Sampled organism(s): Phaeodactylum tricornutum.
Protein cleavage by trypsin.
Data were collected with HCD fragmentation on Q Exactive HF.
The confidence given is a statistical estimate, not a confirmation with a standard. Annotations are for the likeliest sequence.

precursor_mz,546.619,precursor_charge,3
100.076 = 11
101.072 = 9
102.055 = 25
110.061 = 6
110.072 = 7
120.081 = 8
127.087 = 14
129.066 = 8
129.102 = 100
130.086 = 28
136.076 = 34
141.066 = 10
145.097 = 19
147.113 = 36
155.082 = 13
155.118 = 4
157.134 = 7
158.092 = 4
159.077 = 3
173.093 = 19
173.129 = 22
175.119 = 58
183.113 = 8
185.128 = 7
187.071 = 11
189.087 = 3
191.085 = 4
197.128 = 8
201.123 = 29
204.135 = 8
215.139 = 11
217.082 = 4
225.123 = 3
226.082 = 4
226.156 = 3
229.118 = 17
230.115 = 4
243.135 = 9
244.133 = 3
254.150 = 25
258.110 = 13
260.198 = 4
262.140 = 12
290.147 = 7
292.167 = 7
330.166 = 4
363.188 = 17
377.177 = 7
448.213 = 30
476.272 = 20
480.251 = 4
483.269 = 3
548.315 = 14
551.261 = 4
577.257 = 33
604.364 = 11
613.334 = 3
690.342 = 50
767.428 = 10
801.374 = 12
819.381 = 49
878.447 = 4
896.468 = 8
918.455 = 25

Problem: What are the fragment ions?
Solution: 147.113 -> y(1) +K, 262.140 -> y(2) +D, 363.188 -> y(3) +T, 476.272 -> y(4) +L, 604.364 -> y(5) +K, 767.428 -> y(6) +Y, 896.468 -> y(7) +E, 613.334 -> b(6), 129.102 -> y(1)-18, 130.086 -> y(1)-17, 244.133 -> y(2)-18, 173.093 -> y(3)-18^2, 183.113 -> b(2)-17, 258.110 -> int AGE, 330.166 -> int LTD, 102.055 -> imm E, 136.076 -> imm Y

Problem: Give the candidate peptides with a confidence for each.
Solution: KAGELNEEYKLTDK
Estimated confidence: confident
Not ruled out: n/a
Likely also present: ATVELEASDR, 2+, precursor 545.77. Ions: 175.119 -> y(1), 290.147 -> y(2), 377.177 -> y(3), 448.213 -> y(4), 577.257 -> y(5), 690.342 -> y(6), 819.381 -> y(7), 918.455 -> y(8)